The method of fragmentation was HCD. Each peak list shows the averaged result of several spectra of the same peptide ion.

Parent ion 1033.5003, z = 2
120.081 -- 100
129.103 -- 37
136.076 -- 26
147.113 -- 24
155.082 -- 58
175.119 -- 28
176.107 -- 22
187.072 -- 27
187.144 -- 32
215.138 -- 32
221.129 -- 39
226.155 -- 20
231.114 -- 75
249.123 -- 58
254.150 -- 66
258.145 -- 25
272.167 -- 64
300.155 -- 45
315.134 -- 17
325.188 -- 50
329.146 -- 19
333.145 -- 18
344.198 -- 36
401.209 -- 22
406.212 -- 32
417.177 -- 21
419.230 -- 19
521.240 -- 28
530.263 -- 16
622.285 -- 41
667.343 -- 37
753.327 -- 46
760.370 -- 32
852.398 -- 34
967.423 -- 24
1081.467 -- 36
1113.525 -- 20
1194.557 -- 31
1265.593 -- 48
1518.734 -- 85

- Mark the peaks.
  120.081	imm(F)
129.103	y1-H2O
147.113	y1
155.082	PG internal
187.072	GE internal
187.144	TL-CO internal
215.138	TL internal
221.129	a2
231.114	b2-H2O
249.123	b2
254.150	PGV internal
258.145	y2-NH3
300.155	LGE internal
325.188	PGVA internal
329.146	NDV internal
344.198	b3-H2O
401.209	TLGE internal
406.212	y3
419.230	b4
521.240	y4
530.263	b5-H2O
622.285	y5
753.327	y6
852.398	y7
967.423	y8
1081.467	y9
1194.557	y10
1265.593	y11
1518.734	y14

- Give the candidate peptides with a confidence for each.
  FTLGEPGVALNDVMTDMQK
Confidence in the match: 0.99

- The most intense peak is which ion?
  Peak at m/z 120.081, assigned imm(F): the immonium ion of phenylalanine.

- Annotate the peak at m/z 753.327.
  Peak at m/z 753.327, assigned y6: the last 6 residues (MTDMQK), charge 1+.

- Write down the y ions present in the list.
  y1, y3, y4, y5, y6, y7, y8, y9, y10, y11 and y14.